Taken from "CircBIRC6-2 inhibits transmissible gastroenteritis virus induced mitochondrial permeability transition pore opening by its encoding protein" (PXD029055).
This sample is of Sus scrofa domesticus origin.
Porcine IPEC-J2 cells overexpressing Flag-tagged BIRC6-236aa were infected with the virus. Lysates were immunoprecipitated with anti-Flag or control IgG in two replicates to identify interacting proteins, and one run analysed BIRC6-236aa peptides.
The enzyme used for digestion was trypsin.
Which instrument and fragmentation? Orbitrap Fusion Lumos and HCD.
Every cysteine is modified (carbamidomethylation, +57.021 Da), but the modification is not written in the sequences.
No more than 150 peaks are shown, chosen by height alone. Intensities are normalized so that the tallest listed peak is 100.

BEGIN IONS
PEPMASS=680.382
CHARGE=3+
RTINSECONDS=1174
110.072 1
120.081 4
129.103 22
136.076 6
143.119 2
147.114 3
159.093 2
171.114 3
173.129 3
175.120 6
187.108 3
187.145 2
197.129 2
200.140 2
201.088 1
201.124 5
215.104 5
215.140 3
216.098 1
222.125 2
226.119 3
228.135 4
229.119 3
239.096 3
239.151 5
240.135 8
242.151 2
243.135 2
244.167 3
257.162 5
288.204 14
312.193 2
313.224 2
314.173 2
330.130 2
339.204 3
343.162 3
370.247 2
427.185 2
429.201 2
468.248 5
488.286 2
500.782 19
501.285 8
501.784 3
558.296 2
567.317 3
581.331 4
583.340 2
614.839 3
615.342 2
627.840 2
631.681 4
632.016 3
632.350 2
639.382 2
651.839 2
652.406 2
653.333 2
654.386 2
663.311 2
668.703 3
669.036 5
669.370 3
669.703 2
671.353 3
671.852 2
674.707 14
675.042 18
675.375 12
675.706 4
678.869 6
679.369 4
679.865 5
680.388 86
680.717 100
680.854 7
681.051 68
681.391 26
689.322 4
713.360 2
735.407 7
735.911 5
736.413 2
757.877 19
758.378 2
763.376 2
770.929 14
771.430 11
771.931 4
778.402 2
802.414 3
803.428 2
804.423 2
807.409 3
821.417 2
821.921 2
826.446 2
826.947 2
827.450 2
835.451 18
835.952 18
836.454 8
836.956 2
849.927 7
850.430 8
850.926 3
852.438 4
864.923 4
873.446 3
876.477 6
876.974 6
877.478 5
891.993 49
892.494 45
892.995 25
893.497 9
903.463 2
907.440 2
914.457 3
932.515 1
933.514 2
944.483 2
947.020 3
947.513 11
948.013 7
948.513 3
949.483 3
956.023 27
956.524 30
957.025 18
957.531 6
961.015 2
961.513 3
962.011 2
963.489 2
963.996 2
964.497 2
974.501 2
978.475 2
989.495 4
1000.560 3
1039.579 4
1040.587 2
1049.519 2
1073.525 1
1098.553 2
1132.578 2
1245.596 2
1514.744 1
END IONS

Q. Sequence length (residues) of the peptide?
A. The peptide has 18 residues.

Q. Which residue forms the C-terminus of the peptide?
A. Arginine, i.e. R.

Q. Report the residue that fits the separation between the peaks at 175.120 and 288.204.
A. Gap 113.084: leucine or isoleucine (L/I), residue mass 113.084.

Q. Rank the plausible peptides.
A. KQLEALQLDGGRLEAELR (almost certain, 99%)

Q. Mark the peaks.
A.
120.081: b2-H2O 2+
175.120: y1
201.088: int EA
201.124: int LD-CO
215.140: int LE-CO
229.119: int LD
239.151: b2-H2O
240.135: b2-NH3
242.151: int QL
243.135: int LE
257.162: b2
288.204: y2
314.173: int LEA
330.130: int EAE
343.162: int LDGG
370.247: b3
488.286: y4
500.782: y9 2+
501.285: y9 2+ isotope
501.784: y9 2+ 2nd isotope
558.296: y10 2+
614.839: y11 2+
615.342: y11 2+ isotope
674.707: precursor-NH3 3+
675.042: precursor-NH3 3+ isotope
675.375: precursor-NH3 3+ 2nd isotope
675.706: precursor-NH3 3+ 3rd isotope
680.388: precursor 3+
680.717: precursor 3+ isotope
681.051: precursor 3+ 2nd isotope
681.391: precursor 3+ 3rd isotope
735.407: y13 2+
735.911: y13 2+ isotope
736.413: y13 2+ 2nd isotope
770.929: y14 2+
771.430: y14 2+ isotope
771.931: y14 2+ 2nd isotope
826.446: y15-H2O 2+
826.947: y15-H2O 2+ isotope
827.450: y15-H2O 2+ 2nd isotope
835.451: y15 2+
835.952: y15 2+ isotope
836.454: y15 2+ 2nd isotope
836.956: y15 2+ 3rd isotope
876.477: b16 2+
876.974: b16 2+ isotope
877.478: b16 2+ 2nd isotope
891.993: y16 2+
892.494: y16 2+ isotope
892.995: y16 2+ 2nd isotope
893.497: y16 2+ 3rd isotope
947.020: y17-H2O 2+
947.513: y17-NH3 2+
948.013: y17-NH3 2+ isotope
948.513: y17-NH3 2+ 2nd isotope
956.023: y17 2+
956.524: y17 2+ isotope
957.025: y17 2+ 2nd isotope
957.531: y17 2+ 3rd isotope
1000.560: y9
1039.579: b9
1040.587: b9 isotope
1098.553: y10-NH3

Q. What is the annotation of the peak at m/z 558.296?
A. Ion: y10 2+. m/z: 558.296. Corresponds to the last 10 residues (DGGRLEAELR), charge 2+.

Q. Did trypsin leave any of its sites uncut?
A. Count: 2. Location: after K1 and R12.

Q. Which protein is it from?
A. Keratin, type II cytoskeletal 7 (A0A8D0WWS4), residues 153 to 170 (shared; other genes: 5).